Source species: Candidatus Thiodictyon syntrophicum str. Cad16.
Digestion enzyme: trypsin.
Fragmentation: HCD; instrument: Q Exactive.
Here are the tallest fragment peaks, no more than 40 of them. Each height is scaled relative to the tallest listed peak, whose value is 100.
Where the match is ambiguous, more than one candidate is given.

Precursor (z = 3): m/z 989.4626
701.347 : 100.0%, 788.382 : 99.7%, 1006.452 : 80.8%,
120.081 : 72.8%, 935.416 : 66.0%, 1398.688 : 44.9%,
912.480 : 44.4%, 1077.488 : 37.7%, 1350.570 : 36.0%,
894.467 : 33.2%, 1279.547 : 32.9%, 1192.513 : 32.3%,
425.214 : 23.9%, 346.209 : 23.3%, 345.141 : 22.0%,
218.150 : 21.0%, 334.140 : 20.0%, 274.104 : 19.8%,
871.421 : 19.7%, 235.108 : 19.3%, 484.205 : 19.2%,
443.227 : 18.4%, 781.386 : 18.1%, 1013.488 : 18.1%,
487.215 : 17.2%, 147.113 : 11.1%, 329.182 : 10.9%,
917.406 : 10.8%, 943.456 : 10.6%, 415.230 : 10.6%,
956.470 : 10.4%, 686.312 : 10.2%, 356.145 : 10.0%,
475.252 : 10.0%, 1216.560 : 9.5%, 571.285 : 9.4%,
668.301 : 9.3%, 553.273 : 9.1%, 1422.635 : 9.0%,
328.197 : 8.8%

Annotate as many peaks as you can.
  147.11 y1 +K
  218.15 y2 +A
  346.21 y3 +Q
  475.25 y4 +E
  701.35 y6 +PE
  788.38 y7 +S
  935.42 y8 +M(+15.99)
  1006.45 y9 +A
  1077.49 y10 +A
  1192.51 y11 +D
  1279.55 y12 +S
  443.23 b6
  571.29 b7 +Q
  686.31 b8 +D
  912.48 b10 +LI
  1398.69 b15
  328.20 y3-H2O
  329.18 y3-NH3
  871.42 y8-CH4SO
  917.41 y8-H2O
  1013.49 y10-CH4SO
  425.21 b6-H2O
  553.27 b7-H2O
  668.30 b8-H2O
  781.39 b9-H2O
  894.47 b10-H2O
  415.23 a6
  274.10 internal-ASD
  334.14 internal-DFA
  345.14 internal-AASD
  356.15 internal-PEE
  484.21 internal-PEEQ
  120.08 F immonium

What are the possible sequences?
GSGAGIQDLINGTVDFAASDAAM(+15.99)SPEEQAK
How sure: 0.99
Could also be: none found

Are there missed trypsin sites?
Zero.